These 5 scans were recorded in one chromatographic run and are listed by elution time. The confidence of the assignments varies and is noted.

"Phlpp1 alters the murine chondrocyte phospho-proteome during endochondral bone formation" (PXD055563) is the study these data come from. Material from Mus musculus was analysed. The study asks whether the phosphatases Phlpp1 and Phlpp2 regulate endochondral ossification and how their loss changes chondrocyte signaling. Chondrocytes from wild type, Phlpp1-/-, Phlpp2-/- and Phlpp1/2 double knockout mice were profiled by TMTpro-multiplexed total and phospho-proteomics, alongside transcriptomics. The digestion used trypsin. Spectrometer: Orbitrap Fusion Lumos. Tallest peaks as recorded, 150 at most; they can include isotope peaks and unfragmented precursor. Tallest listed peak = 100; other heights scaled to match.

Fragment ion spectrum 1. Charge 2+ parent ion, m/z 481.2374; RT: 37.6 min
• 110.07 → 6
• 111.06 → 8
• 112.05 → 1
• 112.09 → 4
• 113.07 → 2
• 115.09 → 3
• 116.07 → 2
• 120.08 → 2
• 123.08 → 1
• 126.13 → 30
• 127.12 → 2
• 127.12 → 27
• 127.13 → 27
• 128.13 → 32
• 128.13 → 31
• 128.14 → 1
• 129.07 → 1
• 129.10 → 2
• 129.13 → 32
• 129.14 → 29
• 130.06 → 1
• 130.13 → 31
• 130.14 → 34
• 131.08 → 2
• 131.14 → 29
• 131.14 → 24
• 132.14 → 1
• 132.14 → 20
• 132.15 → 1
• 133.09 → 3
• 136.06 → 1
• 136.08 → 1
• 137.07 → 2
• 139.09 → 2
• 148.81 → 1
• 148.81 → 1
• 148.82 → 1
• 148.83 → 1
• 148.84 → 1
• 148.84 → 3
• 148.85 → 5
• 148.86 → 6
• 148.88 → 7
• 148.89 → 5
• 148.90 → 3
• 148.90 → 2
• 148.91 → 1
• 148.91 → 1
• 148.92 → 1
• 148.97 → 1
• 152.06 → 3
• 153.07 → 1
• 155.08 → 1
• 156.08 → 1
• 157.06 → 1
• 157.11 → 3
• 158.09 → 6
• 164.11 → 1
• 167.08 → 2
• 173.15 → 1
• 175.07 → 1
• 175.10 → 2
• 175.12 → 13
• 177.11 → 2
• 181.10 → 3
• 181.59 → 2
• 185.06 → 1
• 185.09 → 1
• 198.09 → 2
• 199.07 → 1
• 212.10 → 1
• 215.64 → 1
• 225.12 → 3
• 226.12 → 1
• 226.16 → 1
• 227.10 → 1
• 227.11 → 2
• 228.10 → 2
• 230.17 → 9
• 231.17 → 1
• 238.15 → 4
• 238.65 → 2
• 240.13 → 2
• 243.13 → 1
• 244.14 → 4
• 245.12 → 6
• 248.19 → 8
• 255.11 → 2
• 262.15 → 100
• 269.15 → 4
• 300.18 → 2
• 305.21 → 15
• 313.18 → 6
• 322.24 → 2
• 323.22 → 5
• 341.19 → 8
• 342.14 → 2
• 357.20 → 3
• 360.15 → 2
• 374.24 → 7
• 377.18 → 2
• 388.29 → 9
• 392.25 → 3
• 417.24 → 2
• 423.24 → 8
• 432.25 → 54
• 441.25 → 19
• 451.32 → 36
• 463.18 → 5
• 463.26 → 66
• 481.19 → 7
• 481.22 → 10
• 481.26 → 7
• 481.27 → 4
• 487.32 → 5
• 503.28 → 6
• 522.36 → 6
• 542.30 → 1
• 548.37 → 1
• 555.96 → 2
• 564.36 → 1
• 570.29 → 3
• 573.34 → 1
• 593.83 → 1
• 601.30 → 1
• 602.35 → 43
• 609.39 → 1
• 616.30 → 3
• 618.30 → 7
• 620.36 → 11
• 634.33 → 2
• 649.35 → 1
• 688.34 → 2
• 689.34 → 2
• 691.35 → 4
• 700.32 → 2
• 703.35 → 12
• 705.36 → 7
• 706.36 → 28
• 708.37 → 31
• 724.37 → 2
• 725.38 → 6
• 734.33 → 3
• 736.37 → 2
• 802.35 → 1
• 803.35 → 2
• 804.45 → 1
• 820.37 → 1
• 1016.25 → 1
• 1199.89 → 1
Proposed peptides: no peptide assigned

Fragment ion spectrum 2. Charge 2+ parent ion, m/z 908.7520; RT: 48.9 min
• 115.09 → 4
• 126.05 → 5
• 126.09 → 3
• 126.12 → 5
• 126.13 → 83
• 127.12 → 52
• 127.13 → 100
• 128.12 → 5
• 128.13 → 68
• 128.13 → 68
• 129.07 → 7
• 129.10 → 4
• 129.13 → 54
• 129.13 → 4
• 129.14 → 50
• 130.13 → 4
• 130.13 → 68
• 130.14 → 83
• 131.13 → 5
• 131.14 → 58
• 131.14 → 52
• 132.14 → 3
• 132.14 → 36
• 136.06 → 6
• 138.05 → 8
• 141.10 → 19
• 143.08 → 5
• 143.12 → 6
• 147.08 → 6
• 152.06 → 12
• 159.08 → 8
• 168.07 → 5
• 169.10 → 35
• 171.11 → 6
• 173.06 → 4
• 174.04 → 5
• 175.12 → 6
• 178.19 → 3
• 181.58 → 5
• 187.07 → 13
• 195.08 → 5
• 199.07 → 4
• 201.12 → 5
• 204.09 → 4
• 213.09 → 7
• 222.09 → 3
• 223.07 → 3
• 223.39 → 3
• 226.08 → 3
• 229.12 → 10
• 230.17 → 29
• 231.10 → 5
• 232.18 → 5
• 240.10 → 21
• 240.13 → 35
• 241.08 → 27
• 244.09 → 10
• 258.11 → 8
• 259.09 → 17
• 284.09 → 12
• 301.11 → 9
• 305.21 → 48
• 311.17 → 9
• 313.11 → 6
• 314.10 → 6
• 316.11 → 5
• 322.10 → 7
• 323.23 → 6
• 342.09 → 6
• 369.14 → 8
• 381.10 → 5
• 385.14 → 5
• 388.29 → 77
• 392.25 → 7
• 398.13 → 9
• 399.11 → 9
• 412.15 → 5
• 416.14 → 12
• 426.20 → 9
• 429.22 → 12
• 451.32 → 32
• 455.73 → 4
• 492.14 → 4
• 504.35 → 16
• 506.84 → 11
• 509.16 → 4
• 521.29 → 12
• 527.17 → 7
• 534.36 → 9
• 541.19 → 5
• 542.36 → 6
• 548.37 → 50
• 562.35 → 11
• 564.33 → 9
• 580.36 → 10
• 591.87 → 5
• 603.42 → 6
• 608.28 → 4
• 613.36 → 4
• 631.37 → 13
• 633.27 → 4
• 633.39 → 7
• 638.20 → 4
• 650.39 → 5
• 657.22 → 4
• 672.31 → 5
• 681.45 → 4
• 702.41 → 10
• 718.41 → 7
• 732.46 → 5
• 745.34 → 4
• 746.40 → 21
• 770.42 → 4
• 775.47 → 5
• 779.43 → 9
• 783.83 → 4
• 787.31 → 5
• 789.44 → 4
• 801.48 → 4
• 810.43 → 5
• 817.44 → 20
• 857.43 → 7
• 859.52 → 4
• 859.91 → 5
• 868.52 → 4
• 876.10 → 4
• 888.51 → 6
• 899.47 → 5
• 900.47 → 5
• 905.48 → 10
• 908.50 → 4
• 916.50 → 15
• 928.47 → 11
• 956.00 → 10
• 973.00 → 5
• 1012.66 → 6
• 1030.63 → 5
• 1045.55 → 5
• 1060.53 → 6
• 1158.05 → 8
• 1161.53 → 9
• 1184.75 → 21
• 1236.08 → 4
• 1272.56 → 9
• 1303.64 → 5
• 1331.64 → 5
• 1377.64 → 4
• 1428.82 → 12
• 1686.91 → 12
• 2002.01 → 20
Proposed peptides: no reliable match

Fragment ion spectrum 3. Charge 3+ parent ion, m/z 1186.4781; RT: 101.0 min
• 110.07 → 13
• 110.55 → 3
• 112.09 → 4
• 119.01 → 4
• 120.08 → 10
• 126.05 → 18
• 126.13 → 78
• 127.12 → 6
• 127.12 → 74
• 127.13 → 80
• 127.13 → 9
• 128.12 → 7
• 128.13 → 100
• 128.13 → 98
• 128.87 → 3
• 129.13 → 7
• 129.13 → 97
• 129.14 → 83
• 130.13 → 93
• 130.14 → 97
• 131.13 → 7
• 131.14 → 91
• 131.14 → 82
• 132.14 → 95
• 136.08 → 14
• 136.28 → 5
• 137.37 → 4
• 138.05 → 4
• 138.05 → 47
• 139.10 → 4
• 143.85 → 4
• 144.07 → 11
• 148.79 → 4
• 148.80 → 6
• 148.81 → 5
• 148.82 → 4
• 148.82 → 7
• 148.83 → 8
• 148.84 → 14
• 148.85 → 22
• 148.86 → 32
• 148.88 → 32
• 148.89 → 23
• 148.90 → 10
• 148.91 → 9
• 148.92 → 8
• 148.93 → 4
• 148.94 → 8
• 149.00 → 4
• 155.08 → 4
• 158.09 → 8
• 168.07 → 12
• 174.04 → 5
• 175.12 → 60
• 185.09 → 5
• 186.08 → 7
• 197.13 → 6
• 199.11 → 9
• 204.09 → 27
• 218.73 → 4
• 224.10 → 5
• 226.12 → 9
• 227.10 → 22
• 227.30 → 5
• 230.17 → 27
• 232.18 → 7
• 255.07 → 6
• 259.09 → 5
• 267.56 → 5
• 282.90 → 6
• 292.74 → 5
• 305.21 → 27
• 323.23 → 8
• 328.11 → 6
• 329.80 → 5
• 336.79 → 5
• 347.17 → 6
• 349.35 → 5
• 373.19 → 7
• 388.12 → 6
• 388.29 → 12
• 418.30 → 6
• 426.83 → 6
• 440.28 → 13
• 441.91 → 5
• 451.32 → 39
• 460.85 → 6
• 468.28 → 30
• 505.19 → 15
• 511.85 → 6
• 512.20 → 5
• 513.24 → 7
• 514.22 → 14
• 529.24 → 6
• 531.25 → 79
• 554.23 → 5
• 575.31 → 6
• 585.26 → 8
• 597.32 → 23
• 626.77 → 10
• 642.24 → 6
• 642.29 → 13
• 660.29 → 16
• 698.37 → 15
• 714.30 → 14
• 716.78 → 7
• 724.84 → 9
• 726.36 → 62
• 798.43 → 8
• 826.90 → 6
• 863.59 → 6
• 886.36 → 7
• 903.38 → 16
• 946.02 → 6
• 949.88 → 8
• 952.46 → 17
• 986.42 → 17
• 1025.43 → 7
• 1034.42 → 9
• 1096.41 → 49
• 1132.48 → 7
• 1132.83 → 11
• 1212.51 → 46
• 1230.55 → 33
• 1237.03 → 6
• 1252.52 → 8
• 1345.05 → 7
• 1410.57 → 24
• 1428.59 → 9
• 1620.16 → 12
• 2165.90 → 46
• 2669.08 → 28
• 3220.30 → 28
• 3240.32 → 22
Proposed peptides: not identified

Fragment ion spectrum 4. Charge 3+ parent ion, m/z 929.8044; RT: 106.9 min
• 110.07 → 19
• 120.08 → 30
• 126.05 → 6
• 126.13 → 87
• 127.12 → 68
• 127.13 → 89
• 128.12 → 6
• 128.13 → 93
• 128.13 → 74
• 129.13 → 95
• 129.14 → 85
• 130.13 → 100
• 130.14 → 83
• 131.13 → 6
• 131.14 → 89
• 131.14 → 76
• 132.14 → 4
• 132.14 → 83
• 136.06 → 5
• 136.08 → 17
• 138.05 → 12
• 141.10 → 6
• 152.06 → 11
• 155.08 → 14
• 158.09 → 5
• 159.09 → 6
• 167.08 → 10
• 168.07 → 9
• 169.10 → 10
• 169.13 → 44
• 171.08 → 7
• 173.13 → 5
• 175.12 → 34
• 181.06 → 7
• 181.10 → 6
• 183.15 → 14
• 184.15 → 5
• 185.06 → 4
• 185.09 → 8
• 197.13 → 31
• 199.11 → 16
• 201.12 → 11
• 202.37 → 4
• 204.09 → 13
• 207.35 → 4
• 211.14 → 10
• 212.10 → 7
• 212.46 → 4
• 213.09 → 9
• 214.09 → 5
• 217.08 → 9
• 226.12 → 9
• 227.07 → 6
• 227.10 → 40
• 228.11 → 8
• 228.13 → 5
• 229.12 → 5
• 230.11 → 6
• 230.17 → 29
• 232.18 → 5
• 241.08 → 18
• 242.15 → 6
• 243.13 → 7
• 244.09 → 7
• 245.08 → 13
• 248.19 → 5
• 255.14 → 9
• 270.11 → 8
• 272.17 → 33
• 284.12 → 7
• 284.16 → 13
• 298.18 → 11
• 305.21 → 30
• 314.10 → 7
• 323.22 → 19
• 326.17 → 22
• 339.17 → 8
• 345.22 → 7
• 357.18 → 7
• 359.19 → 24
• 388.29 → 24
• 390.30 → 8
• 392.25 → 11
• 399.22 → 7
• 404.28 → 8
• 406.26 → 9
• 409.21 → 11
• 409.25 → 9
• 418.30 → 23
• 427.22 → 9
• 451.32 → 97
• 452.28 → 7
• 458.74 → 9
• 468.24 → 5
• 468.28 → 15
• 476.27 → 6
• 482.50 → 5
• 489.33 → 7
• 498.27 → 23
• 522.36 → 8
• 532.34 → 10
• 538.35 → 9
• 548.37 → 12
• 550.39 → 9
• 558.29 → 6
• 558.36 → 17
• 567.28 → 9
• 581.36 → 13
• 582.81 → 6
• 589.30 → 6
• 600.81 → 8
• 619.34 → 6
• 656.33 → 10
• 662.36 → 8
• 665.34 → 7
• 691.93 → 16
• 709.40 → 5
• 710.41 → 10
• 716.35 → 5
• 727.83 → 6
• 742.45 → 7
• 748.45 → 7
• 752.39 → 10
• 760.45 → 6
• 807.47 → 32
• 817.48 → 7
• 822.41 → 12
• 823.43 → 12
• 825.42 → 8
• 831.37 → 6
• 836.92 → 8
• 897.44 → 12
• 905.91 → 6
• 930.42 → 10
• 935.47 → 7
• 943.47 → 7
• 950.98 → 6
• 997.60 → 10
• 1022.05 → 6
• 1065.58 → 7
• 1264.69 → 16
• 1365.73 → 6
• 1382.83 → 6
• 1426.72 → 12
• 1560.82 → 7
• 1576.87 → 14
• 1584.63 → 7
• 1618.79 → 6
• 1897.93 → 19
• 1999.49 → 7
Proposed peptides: no confident match

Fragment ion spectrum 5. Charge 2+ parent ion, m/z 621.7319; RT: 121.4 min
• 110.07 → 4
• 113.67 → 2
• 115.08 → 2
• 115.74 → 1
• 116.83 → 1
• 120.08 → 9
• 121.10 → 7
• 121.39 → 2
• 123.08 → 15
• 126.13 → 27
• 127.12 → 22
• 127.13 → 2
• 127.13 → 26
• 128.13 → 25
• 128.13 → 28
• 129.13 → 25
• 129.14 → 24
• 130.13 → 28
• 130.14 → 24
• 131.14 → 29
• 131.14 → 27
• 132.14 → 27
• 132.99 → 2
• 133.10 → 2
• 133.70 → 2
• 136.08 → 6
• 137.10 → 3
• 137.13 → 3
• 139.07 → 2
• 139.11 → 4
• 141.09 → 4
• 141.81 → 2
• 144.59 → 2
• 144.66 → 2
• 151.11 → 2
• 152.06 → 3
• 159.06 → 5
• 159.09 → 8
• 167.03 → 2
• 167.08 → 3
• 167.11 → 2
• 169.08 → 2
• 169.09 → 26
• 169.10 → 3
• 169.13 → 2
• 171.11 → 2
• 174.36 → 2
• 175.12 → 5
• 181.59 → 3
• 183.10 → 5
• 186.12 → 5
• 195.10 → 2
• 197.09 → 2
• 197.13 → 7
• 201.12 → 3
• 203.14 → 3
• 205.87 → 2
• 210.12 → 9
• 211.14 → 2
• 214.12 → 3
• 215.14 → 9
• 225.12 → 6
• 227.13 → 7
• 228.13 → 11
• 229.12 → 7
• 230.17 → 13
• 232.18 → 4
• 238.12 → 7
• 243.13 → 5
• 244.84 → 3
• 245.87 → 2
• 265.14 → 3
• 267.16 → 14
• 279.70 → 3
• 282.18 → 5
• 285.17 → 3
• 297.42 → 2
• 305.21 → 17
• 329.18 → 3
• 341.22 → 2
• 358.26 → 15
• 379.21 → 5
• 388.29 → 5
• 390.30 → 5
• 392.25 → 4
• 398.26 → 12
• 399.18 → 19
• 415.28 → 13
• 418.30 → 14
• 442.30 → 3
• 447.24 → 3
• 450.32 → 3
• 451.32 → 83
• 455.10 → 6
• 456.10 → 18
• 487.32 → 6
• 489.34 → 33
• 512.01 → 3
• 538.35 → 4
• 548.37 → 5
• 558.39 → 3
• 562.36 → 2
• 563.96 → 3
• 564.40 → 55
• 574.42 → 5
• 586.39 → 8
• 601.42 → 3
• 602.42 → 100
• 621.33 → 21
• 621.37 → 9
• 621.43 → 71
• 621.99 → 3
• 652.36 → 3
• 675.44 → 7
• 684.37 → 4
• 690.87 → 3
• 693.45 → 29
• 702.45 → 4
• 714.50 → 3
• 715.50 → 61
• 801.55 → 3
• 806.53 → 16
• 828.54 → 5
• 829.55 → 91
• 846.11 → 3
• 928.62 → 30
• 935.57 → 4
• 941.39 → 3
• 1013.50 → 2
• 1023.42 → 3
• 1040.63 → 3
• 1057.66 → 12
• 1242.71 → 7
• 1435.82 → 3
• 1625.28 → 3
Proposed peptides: unidentified
Seems to contain ions of: (tmtpro)-IALLNVELELK(tmtpro) [z=3] - y1 451.32, b2 489.34, y2 564.40, b3 602.42, y3 693.45, b4 715.50, y4 806.53, b5 829.55, b6 928.62, y5 935.57, b7 1057.66